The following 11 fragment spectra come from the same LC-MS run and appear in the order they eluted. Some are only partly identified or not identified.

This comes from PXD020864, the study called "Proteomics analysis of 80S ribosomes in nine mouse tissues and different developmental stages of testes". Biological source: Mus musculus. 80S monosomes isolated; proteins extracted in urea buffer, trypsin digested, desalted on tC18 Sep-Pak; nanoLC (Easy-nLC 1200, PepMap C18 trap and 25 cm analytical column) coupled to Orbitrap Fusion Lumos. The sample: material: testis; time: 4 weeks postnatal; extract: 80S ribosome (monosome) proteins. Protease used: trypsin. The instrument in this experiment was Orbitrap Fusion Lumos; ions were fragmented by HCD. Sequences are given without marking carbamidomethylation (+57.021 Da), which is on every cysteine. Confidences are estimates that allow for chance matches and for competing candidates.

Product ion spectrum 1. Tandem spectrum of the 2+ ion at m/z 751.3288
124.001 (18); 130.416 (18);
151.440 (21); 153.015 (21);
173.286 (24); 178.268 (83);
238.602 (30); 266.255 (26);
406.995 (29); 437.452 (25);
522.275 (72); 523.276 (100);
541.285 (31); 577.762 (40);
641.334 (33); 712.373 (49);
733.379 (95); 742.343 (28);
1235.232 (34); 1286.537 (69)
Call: SQDQDSEAHELSR
Conf.: medium
Alternative assignments: none found
Fragment annotation: 577.762 (y10-NH3²⁺), 641.334 (y5), 712.373 (y6), 1286.537 (y11)

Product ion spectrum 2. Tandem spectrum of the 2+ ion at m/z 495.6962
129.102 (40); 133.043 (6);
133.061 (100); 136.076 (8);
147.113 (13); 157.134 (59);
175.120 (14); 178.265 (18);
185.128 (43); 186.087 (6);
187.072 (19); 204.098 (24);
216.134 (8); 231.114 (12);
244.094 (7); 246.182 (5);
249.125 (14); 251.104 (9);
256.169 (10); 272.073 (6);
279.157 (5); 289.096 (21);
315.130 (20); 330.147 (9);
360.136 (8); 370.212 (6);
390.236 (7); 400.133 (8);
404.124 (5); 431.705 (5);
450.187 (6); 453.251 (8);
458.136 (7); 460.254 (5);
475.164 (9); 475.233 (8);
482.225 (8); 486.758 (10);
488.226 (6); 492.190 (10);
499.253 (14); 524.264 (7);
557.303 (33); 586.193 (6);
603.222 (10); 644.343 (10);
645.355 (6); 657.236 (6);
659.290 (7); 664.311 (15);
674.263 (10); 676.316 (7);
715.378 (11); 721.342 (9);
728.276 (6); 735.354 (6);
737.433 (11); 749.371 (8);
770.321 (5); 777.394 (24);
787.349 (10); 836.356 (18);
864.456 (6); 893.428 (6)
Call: none found

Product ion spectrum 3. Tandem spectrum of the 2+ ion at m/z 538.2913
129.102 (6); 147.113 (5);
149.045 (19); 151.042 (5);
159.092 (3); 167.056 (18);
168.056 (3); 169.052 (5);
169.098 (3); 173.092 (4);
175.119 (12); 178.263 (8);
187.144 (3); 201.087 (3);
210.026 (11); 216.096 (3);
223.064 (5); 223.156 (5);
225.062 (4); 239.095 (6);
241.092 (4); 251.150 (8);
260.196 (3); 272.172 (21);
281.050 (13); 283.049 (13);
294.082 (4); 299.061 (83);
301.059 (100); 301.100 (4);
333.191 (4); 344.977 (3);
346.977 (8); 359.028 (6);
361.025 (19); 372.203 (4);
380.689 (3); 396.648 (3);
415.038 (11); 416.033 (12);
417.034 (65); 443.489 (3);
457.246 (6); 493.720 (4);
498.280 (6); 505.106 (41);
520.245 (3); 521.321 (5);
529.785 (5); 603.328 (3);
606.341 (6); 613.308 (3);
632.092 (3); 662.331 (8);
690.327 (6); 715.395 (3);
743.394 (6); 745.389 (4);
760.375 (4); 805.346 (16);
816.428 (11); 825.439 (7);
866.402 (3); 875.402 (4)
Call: HLQNLHWK
Conf.: very low
Alternative assignments: none found
Fragment annotation: 129.102 (y1-H2O), 147.113 (y1), 159.092 (imm. W), 223.156 (a2), 251.150 (b2), 333.191 (y2), 372.203 (b6²⁺), 529.785 (prec-NH3²⁺), 606.341 (b5), 715.395 (a6), 743.394 (b6), 825.439 (y6)

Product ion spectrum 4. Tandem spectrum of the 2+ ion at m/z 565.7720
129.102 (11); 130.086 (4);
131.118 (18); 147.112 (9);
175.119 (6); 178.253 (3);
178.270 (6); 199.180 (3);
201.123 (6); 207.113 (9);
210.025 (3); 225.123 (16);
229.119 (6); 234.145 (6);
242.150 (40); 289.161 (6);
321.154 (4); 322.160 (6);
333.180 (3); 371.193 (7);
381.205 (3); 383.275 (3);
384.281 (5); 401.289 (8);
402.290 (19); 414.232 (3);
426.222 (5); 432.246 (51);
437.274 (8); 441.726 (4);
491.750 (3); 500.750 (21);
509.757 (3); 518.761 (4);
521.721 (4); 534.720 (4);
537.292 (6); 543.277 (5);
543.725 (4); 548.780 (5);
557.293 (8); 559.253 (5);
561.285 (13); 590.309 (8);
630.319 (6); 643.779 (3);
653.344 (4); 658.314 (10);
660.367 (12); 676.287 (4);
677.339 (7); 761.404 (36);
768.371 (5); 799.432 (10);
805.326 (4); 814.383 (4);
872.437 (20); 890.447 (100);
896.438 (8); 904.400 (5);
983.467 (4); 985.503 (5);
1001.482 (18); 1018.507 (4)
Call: SFQDNLHNR
Conf.: medium
Alternative assignments: none found
Fragment annotation: 175.119 (y1), 207.113 (a2), 289.161 (y2), 426.222 (y3), 653.344 (y5), 768.371 (y6), 896.438 (y7)
Probable co-eluting peptide: LQETVEPTSK/2 at m/z 566.30, with 147.112 (y1), 234.145 (y2), 242.150 (b2), 371.193 (b3), 432.246 (y4), 561.285 (y5), 761.404 (y7), 890.447 (y8), 1018.507 (y9)

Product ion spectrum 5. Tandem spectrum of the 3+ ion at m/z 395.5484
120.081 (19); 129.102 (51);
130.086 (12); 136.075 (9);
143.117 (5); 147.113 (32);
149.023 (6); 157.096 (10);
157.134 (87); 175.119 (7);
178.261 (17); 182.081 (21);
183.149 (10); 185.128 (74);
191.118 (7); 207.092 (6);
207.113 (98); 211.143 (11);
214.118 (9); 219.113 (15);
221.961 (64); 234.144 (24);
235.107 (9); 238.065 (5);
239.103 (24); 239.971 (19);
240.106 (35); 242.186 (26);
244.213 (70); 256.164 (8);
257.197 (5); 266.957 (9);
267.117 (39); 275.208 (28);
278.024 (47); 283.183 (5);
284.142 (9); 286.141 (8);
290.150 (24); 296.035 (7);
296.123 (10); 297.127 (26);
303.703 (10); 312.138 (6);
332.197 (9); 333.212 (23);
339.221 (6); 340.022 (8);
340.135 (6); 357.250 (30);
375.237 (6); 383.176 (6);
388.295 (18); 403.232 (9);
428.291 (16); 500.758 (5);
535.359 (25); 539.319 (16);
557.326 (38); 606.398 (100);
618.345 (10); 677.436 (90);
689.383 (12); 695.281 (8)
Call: unidentified

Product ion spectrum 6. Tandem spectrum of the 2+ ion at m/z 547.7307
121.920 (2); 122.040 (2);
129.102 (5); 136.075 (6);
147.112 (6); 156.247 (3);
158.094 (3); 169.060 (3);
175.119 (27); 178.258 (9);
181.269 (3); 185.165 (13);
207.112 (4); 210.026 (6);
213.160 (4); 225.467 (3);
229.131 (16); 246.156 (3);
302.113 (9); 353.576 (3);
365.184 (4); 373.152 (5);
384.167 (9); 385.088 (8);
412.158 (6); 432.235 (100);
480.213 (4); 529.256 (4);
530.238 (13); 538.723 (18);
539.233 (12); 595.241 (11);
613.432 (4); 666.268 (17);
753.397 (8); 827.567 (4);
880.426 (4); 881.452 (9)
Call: QGGWADDSMK
Conf.: fairly high
Alternative assignments: none found
Chemical formula: C45H67N13O17S
Precursor error: -2.7 ppm
Cleavages seen: 5 of 9
Fragment annotation: 129.102 (y1-H2O), 147.112 (y1), 158.094 (a2), 169.060 (b2-NH3), 365.184 (y3), 412.158 (b4-NH3), 480.213 (y4), 538.723 (prec-H2O²⁺), 595.241 (y5), 666.268 (y6)

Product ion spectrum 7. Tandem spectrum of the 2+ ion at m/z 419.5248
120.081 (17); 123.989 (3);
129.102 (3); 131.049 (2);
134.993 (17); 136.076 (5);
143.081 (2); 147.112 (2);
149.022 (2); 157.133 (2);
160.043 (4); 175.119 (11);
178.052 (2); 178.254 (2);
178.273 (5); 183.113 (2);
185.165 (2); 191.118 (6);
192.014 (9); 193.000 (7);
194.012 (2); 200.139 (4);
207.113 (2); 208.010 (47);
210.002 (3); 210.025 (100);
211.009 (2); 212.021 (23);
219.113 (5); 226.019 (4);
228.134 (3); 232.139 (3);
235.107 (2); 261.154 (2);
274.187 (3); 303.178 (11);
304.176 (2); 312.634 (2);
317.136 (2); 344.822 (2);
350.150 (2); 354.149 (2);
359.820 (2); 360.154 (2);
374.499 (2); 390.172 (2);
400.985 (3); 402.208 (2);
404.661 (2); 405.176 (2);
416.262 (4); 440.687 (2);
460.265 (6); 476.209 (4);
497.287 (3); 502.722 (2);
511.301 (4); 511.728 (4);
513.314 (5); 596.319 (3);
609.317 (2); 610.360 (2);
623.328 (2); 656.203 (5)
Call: not identified

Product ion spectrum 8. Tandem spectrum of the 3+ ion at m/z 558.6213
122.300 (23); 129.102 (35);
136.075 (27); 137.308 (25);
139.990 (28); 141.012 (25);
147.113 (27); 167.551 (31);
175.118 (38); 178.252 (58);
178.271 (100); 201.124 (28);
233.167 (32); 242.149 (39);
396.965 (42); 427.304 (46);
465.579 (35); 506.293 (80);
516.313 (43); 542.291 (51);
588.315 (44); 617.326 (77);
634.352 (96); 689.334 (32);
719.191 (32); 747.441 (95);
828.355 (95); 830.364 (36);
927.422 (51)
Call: CPQIEEAVIQSGSKK
Conf.: fairly high
Alternative assignments: none found
Chemical formula: C70H120N20O25S
Precursor error: -2.0 ppm
Cleavages seen: 6 of 14
Fragment annotation: 129.102 (y1-H2O), 147.113 (y1), 242.149 (int(QI)), 506.293 (y5), 588.315 (y11²⁺), 617.326 (y6-NH3), 634.352 (y6), 747.441 (y7), 828.355 (b7), 927.422 (b8)

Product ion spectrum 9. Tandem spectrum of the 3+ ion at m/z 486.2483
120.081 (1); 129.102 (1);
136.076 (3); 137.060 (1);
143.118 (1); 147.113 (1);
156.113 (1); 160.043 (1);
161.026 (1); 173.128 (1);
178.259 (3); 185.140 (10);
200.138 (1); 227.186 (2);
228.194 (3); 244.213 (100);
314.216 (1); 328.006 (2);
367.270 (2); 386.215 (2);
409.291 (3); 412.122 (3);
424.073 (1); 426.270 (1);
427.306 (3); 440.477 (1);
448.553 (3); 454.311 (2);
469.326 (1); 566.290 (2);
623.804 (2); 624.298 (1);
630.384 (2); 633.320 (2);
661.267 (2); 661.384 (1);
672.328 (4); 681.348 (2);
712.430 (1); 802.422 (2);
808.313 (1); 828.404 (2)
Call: LPDGHEFKFPNR
Conf.: medium
Alternative assignments: none found
Fragment annotation: 120.081 (imm. F), 386.215 (y3), 448.553 (y11³⁺), 566.290 (y9²⁺), 623.804 (y10²⁺), 661.384 (y5), 672.328 (y11²⁺)

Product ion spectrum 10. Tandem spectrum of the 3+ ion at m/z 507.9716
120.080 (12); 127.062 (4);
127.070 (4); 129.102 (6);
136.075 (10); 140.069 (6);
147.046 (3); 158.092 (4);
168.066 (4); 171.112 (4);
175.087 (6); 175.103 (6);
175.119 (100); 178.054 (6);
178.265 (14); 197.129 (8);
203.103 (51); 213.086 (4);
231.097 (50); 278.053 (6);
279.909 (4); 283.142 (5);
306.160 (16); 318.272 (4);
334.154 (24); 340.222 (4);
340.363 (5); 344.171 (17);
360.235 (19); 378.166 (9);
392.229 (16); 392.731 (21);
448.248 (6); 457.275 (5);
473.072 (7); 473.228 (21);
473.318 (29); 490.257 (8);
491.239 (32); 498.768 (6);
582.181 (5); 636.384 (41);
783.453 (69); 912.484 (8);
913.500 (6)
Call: unknown

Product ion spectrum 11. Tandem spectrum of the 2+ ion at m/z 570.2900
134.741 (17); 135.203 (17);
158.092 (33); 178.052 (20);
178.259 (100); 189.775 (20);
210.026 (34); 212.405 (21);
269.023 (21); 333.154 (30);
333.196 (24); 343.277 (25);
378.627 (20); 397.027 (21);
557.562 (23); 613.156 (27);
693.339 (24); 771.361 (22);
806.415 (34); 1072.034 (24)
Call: unassigned